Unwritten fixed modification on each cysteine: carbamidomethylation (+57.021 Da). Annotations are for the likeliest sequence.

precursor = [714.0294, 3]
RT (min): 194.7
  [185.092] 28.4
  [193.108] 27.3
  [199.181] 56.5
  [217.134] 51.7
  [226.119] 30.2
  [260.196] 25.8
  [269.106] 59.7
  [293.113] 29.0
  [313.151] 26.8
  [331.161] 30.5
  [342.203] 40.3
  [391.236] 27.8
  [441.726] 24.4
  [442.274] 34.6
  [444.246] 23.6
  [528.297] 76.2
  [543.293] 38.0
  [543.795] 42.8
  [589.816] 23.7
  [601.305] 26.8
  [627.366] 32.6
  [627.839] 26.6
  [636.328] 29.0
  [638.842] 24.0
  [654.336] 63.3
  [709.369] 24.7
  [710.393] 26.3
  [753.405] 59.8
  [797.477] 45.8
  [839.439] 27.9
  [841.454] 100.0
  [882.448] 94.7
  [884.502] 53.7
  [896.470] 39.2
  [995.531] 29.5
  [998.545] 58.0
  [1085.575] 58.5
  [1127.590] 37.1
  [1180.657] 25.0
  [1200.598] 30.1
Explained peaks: 260.20 = y2 +LK; 391.24 = y3 +M; 528.30 = y4 +H; 627.37 = y5 +V; 797.48 = y7 +GL; 884.50 = y8 +S; 998.55 = y9 +N; 1127.59 = y10 +E; 654.34 = b5; 753.41 = b6 +V; 882.45 = b7 +E; 441.73 = b7(2+); 636.33 = b5-18; 342.20 = int IVE
Proposed peptides:
  (carb)-HMKTIVEMENSGLVHMLK - 0.95
Mods: carbamylation on the N-terminus | Chemical formula: C91H154N26O27S3 | Cleavages seen: 11 of 17 | Protein match: Cullin-3 (CUL3, Q13618)

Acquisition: The sample was obtained from Homo sapiens. Recorded for this sample: strain: LoVo. Enzymatic digestion was performed using trypsin. Fragmentation method: HCD.